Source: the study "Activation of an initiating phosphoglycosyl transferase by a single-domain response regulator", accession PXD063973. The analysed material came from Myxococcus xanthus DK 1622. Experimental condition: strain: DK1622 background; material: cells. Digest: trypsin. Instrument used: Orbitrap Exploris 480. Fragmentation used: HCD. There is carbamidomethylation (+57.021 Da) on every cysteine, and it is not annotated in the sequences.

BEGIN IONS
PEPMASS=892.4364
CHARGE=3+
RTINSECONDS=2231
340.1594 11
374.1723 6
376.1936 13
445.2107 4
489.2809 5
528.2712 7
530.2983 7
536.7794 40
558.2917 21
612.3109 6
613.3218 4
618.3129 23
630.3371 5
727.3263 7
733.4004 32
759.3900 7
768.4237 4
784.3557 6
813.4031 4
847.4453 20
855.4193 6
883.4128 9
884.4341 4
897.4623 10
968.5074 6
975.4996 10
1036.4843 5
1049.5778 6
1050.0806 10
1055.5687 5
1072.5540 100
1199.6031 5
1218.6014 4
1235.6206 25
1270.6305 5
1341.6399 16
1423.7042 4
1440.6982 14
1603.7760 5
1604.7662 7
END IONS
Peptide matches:
- APEFLPLEANSDGVYPQNPFLSNR | very likely
Chemical formula: C121H179N31O38; Precursor mass error: -5.7 ppm; Cleavages seen: 13 of 23; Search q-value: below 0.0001; Organism: Myxococcus xanthus; Neutral mass: 2674.287 Da; Order not fixed by the main ion series: A1-F4, P6-L7, N10-G13, P19-F20, S22-R24
Peak assignments: 376.1936 -> y(3); 489.2809 -> y(4); 733.4004 -> y(6); 847.4453 -> y(7); 975.4996 -> y(8); 1072.5540 -> y(9); 536.7794 -> y(9)++; 1235.6206 -> y(10); 618.3129 -> y(10)++; 445.2107 -> b(4); 558.2917 -> b(5); 768.4237 -> b(7); 897.4623 -> b(8); 968.5074 -> b(9); 1341.6399 -> b(13); 1440.6982 -> b(14); 1603.7760 -> b(15); 528.2712 -> y(9)-NH3++; 1218.6014 -> y(10)-NH3; 530.2983 -> a(5); 340.1594 -> internal-PQN; 374.1723 -> internal-PEF; 1604.7662 -> b(15) M+1